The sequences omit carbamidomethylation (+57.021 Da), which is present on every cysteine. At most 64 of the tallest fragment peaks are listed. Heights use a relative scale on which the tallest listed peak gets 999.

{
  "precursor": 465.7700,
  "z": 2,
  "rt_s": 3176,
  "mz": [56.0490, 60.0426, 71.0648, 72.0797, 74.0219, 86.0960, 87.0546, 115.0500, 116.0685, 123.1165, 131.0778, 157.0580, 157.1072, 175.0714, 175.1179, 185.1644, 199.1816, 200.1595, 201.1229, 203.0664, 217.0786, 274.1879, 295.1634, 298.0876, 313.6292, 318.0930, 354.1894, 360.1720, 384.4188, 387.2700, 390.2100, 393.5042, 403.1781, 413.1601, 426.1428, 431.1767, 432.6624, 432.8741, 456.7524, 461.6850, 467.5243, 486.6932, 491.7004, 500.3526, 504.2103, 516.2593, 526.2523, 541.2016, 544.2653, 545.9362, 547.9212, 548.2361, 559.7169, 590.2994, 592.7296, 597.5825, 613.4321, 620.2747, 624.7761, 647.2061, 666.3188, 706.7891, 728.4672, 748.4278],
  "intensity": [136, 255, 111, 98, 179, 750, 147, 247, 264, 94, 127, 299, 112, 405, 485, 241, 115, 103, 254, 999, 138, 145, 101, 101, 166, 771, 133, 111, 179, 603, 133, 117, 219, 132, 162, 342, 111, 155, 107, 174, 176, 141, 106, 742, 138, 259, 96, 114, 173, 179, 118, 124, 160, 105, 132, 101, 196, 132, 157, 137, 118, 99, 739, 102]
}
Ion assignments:
- V immonium, 72.0797
- L/I immonium, 86.0960
- y1-H2O, 157.1072
- a2, 175.0714
- y1, 175.1179
- b2, 203.0664
- y2, 274.1879
- b3, 318.0930
- y3, 387.2700
- b4-H2O, 413.1601
- b4, 431.1767
- p-H2O²⁺, 456.7524
- y4, 500.3526
- b5-H2O, 526.2523
- b5, 544.2653
- y5, 613.4321
- y6, 728.4672
Best candidate: SDDLIIVR, almost certain, 99%
Modified residues: none
Formula: C40H71N11O14
Monoisotopic mass: 929.5182 Da
Mass error: +7.8 ppm

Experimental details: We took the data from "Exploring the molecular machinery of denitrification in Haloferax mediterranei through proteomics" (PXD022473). Material from Haloferax mediterranei ATCC 33500 was analysed. Experimental condition: strain: R-4 (ATCC 33500); material: membrane fraction (detergent micelles); genotype: wild type; treatment: anaerobic with 50 mM nitrate (denitrifying); time: 6 days anaerobic incubation; medium: 20% salt water with 0.5% yeast extract; extract: Triton X-100 solubilised membrane proteins; method: reversed-phase peptide LC, positive ESI QTOF, Auto MS/MS. Digest: trypsin. Fragmented using CID.